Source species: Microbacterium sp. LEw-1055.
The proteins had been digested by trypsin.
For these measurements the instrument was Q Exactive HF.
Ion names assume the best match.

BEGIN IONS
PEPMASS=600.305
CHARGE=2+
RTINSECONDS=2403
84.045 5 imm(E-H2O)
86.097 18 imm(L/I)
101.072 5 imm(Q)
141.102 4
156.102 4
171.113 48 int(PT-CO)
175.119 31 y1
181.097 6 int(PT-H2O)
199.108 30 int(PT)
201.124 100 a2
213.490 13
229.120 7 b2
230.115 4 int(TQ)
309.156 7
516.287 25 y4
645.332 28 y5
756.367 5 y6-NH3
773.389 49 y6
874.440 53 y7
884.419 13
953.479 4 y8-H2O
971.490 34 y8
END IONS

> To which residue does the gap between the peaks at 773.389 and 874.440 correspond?
The two peaks differ by 101.051; this matches threonine (T), residue mass 101.048.

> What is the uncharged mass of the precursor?
Neutral mass = 2 × (m/z − 1.00728) = 1198.595 Da.

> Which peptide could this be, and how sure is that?
DLPTQENNIR (confident, 99%)

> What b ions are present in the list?
b2.